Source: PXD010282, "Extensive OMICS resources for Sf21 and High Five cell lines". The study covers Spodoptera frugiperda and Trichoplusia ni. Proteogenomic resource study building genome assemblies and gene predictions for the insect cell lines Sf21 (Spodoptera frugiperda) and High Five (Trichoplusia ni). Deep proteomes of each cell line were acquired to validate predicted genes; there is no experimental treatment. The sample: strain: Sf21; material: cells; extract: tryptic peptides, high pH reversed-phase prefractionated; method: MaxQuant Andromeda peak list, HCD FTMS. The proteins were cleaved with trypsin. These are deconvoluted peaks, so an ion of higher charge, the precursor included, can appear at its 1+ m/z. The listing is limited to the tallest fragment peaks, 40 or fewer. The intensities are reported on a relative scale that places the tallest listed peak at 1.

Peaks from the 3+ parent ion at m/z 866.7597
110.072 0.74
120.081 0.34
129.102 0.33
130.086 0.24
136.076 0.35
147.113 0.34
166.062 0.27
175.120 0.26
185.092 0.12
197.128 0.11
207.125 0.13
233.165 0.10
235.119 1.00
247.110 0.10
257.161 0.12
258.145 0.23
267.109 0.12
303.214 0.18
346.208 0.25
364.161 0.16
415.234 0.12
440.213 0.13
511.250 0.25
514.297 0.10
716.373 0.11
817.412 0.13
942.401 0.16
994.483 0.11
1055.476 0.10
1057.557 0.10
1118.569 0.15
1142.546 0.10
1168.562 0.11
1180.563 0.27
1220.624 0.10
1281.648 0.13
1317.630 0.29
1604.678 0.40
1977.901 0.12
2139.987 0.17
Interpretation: PHEYQGTELLIHWQEDYIAQK
Estimated confidence: 99%
Molecular formula: C119H172N30O36; Precursor error: +0.9 ppm; Bond coverage: 11 of 20; Protein: La protein homolog (LOC118273541, A0A2H1VAV5); Residues: 192-212; Taxon: Spodoptera frugiperda; Order taken from the database: P1-H2, Y4-E8, Q14-Y17, A19-Q20
Ion assignments: b_2 at 235.119, imm(H) at 110.072, imm(Y) at 136.076, y_1 at 147.113, y_1-H2O at 129.102, y_10 at 1317.630, y_9 at 1180.563, y_3 at 346.208, y_1-NH3 at 130.086, y_2-NH3 at 258.145, b_17 at 2139.987, b_8 at 942.401, b_3 at 364.161, a_2 at 207.125, b_11 at 1281.648, y_2-H2O at 257.161, int HE at 267.109, b_10 at 1168.562, y_8 at 994.483, b_9 at 1055.476